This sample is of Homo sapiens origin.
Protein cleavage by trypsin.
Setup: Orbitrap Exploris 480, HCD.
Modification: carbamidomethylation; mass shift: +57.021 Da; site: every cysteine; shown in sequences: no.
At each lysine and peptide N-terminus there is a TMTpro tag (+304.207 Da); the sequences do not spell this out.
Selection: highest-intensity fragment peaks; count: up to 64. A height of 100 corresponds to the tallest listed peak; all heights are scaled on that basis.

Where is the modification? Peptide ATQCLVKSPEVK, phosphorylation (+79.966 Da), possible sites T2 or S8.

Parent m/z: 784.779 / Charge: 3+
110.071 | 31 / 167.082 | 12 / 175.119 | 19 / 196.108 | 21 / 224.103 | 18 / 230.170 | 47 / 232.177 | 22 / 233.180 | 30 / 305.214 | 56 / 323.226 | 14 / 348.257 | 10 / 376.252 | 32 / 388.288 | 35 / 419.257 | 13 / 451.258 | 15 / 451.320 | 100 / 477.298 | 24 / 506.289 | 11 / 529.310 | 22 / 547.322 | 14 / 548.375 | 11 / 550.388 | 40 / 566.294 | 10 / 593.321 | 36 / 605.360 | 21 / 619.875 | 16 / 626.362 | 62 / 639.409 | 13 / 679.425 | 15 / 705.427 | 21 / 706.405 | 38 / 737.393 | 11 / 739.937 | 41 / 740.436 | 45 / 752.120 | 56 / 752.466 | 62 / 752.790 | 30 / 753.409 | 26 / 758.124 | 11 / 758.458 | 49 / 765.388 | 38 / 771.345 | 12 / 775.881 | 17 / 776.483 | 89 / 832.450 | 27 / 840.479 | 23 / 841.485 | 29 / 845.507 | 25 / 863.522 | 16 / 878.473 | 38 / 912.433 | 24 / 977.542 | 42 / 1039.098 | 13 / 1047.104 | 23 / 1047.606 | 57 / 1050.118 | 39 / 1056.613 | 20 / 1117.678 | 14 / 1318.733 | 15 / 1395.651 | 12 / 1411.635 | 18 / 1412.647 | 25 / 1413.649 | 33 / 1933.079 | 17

S8 is the modified position, so the peptide reads ATQCLVKS(+79.97)PEVK. ion(s): b4 at 765.388, b5 at 878.473 and b6 at 977.542 | fits: S8 | does not fit: T2.

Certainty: very high
Identified fragments: 451.320 [y1] | 550.388 [y2] | 679.425 [y3] | 776.483 [y4] | 376.252 [b1] | 477.298 [b2] | 605.360 [b3] | 765.388 [b4] | 878.473 [b5] | 977.542 [b6] | 705.427 [b7 2+] | 845.507 [y5-H3PO4] | 639.409 [y6-H3PO4 2+] | 739.937 [b8-H3PO4 2+] | 348.257 [a1] | 737.393 [a4] | 752.120 [precursor-H3PO4 3+] | 305.214 [intact tag] | 740.436 [b8-H3PO4 2+ iso1]